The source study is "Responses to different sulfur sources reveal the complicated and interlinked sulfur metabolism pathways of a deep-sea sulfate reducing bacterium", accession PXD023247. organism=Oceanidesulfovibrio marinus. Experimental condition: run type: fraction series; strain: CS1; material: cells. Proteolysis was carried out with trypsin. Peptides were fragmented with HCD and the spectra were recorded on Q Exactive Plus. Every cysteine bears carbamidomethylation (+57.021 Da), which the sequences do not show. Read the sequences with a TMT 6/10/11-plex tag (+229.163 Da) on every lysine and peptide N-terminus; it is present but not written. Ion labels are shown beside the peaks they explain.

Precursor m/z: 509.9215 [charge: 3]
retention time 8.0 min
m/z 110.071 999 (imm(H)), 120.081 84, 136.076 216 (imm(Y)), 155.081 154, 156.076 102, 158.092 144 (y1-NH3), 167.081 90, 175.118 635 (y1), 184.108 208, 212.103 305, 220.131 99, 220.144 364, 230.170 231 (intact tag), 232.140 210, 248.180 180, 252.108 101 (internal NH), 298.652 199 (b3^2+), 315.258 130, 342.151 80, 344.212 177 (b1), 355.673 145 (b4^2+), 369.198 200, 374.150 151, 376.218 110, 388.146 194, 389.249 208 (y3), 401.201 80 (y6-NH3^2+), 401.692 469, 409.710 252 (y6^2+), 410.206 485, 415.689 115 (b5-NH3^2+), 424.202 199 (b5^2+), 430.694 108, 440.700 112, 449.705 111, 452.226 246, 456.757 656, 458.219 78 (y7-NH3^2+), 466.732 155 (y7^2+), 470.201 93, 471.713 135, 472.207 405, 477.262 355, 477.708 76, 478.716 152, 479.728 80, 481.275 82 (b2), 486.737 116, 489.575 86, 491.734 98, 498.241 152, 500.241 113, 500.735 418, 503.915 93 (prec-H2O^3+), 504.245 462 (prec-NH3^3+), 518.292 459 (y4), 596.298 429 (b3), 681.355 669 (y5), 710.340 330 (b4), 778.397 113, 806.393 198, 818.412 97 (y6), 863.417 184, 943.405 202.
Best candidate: NHDNHYETIR [very strong]
PTMs: only the fixed ones; Precursor mass error: -0.1 ppm; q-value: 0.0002